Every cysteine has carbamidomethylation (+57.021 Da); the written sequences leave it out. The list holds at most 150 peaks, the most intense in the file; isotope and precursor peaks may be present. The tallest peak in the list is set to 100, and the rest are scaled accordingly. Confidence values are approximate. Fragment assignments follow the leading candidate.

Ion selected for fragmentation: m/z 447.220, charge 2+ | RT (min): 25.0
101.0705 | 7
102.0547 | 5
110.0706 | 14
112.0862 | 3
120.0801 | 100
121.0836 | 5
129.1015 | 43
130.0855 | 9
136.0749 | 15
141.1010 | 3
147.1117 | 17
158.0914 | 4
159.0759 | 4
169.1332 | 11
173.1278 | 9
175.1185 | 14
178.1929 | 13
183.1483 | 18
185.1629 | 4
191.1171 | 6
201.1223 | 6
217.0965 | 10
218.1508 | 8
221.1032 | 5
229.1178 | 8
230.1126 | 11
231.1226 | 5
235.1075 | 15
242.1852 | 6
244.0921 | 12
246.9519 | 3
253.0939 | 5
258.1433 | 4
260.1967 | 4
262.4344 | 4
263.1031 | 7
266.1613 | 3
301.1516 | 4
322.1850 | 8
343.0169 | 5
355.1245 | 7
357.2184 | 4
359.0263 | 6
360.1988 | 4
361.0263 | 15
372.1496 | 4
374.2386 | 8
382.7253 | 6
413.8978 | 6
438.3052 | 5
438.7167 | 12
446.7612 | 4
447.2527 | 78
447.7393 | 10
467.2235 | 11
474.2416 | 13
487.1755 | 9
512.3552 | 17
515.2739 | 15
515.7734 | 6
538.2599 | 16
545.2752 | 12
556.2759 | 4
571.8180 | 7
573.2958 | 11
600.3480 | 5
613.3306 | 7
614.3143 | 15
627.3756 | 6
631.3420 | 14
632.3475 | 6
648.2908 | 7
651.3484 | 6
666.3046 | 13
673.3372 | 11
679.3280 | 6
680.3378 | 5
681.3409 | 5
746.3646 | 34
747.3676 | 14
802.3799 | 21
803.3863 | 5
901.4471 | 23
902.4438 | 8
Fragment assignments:
Imm-F	120.0801
y1-H2O	129.1015
y6	746.3646
y1	147.1117
y5-NH3	614.3143
a2	235.1075
y6 13C	747.3676
y5	631.3420
prec-NH3++	438.7167
y1-NH3	130.0855
int DQEN	487.1755
y3	374.2386
Imm-Q	101.0705
b2	263.1031
y5-H2O	613.3306
y5 13C	632.3475
y2-H2O	242.1852
Imm-F 13C	121.0836
Imm-E	102.0547
int QEN	372.1496
y3-NH3	357.2184
y2	260.1967
Top hit: FDQENIK - 0.98
Chemical formula: C39H60N10O14; Calculated mass: 892.4290 Da; Source protein: Cytochrome P450 4F11 (CYP4F11, Q9HBI6); Position in protein: 445-451; Residues whose order the peaks leave open: Q3-E4

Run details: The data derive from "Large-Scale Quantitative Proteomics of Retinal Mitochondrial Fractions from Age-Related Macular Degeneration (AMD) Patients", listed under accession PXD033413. Sample source (organism): Homo sapiens. Sample details: material: retinal pigment epithelium, organelle-enriched fraction; clinical group: early AMD (Minnesota Grading System stage 2). Protein digestion was performed with trypsin. For these measurements the instrument was Orbitrap Fusion Lumos.